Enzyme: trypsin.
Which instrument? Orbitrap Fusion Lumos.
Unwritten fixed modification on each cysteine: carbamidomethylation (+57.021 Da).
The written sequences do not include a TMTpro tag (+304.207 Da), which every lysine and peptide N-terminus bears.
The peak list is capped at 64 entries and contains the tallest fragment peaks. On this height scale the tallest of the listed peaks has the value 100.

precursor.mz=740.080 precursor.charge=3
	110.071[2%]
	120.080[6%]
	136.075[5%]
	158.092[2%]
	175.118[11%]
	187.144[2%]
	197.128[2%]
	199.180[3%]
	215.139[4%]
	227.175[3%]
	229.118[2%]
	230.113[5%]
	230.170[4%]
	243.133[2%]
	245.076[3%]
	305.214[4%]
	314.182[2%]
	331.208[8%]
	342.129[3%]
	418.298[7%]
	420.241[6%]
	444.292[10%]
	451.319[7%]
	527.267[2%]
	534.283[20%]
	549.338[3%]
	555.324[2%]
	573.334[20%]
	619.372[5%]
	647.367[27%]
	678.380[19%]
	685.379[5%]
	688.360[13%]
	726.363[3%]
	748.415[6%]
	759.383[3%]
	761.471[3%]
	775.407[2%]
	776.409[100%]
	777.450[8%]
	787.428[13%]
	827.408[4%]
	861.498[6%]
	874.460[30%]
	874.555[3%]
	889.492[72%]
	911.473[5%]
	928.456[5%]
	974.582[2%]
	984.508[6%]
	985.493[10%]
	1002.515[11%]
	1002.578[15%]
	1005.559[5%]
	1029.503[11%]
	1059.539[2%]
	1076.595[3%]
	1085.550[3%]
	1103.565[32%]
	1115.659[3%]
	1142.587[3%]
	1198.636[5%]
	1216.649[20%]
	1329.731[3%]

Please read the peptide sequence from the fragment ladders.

The 3+ precursor ion, m/z 740.080, has neutral mass 2217.218 Da.

y ladder as read from the C-terminus, with water plus a proton (19.018) as the base:
y1 175.118: +156.100 = R
y ion 331.208: +156.090 = perhaps R, or G + V (order unknown)
y ion 444.292: +113.084 = L/I
y ion 573.334: +129.042 = E
y ion 688.360: +115.026 = D
y ion 787.428: +99.068 = V
y ion 874.460: +87.032 = S
y ion 1002.515: +128.055 = Q
y ion 1103.565: +101.050 = T
y ion 1216.649: +113.084 = L/I
y ion 1329.731: +113.082 = L/I
Mass difference, last y ion to MH+: 888.49 = an unassigned stretch

Beginning at a proton (1.007), read the b ions from the N-terminus:
b1 420.241: +419.234 = D with the terminal +304.21
b2 534.283: +114.042 = N
b3 647.367: +113.084 = L/I
b4 776.409: +129.042 = E
b5 889.492: +113.083 = L/I
b6 1002.578: +113.086 = L/I
b7 1115.659: +113.081 = L/I

Result: DNLELLLTQSVDEL(156.090 Da)R, incomplete where a mass is shown. L stands for leucine or isoleucine, which have the same mass.

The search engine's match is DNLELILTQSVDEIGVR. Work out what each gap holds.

156.090: GV, 156.090 by calculation
Total: 2217.218 Da calculated, 2217.218 Da from the precursor.

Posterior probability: 0.99
Ion assignments:
ion	m/z
y(1)-NH3	158.092
y(1)	175.118
internal-LT-CO	187.144
internal-LT-H2O	197.128
internal-LI-CO	199.180
internal-LT	215.139
internal-LI	227.175
internal-TQ	230.113
internal-LE	243.133
internal-DE	245.076
cleaved tag	305.214
y(3)-NH3	314.182
y(3)	331.208
b(1)	420.241
y(4)	444.292
b(2)	534.283
y(5)-H2O	555.324
y(5)	573.334
a(3)	619.372
b(3)	647.367
y(6)	688.360
a(4)	748.415
b(4)-NH3	759.383
b(4)	776.409
y(7)	787.428
a(5)	861.498
y(8)	874.460
b(5)	889.492
a(6)	974.582
y(9)-H2O	984.508
y(9)-NH3	985.493
y(9)	1002.515
b(6)	1002.578
y(10)-H2O	1085.550
y(10)	1103.565
b(7)	1115.659
y(11)-H2O	1198.636
y(11)	1216.649
y(12)	1329.731
Looks chimeric with: IMEVIDAITTTAQSHQR/3 at m/z 740.07, with y(4) 527.267, b(2) 549.338, b(3) 678.380, y(6) 726.363, b(4) 777.450, y(7) 827.408, y(8) 928.456, b(6) 1005.559, y(9) 1029.503, b(7) 1076.595, y(10) 1142.587